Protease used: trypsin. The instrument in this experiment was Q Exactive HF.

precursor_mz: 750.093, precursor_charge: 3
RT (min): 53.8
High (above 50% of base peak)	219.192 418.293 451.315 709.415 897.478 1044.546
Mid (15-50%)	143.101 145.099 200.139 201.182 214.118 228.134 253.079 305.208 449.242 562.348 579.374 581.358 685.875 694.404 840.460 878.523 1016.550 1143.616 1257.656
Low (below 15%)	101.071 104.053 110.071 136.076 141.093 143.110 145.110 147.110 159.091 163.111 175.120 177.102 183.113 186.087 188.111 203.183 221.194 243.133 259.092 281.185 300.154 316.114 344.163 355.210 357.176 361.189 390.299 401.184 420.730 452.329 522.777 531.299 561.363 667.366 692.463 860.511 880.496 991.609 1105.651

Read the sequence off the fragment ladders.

The uncharged mass of the precursor at m/z 750.093 (3+) is 2247.257 Da.

y series, C-terminal end first, starting from the mass of water plus a proton (19.018):
y1 451.315: +432.297 = K(+304.21)
y2 579.374: +128.059 = Q
y3 692.463: +113.089 = L/I
y? 878.523: +186.060 = a gap, perhaps W, or A + D, or E + G
y? 991.609: +113.086 = L/I
y? 1105.651: +114.042 = N
Spacing between the final y ion and MH+: 1142.61 = a gap that this step does not resolve

For the b series, read from the N-terminus and start from a proton (1.007):
b1 418.293: +417.286 = L/I with the terminal +304.21
b2 581.358: +163.065 = Y
b3 709.415: +128.057 = Q
b4 840.460: +131.045 = M
b5 897.478: +57.018 = G
b6 1044.546: +147.068 = F
b7 1143.616: +99.070 = V
b8 1257.656: +114.040 = N

That gives [+304.2054]-LYQMGFVNL<186.060>LQK[+304.2054]; these steps do not settle the rest. Any L could be I.

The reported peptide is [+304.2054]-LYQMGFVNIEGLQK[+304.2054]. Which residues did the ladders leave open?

186.060 Da is EG, whose residues add up to 186.064.
The peptide's calculated mass is 2247.255 Da.

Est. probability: 99%
Peaks accounted for:
451.315 y1
897.478 b5
1044.546 b6
418.293 b1
709.415 b3
562.348 y2-NH3
579.374 y2
878.523 y5
1257.656 b8
581.358 b2
1143.616 b7
200.139 internal NI-CO
840.460 b4
214.118 internal VN
228.134 internal NI
1016.550 a6
561.363 y2-H2O
136.076 imm. Y
101.071 imm. Q
860.511 y5-H2O
692.463 y3
104.053 imm. M
1105.651 y7
357.176 internal NIE
243.133 internal IE
300.154 internal IEG
361.189 internal FVN
390.299 a1
991.609 y6